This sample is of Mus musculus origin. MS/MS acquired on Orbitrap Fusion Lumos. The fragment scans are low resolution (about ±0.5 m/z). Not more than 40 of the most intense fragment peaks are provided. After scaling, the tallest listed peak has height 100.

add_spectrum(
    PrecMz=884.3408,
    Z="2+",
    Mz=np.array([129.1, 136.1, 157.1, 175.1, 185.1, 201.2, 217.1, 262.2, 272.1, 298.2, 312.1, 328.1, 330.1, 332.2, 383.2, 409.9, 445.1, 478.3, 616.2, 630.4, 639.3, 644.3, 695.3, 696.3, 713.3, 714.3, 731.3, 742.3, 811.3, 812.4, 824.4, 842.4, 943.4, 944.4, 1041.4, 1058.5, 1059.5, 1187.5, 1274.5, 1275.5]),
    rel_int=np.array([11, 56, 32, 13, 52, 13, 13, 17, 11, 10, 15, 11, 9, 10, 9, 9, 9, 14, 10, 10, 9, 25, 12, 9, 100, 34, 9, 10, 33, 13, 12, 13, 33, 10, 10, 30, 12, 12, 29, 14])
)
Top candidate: LALS[+79.9663]EDTEPSS[+79.9663]SESR
Match probability: 0.25
Other contenders: LALS[+79.9663]EDTEPS[+79.9663]SSESR [0.20]; LALSEDT[+79.9663]EPSS[+79.9663]SESR [0.15]; LALSEDTEPS[+79.9663]S[+79.9663]SESR [0.15]
Neutral mass: 1766.667 Da
Labelled peaks, assuming the first: b2 185.1; a2 157.1; y2 262.2; y4 478.3; y1 175.1; y9-H2O 1041.4; b3 298.2; y7-H3PO4 731.3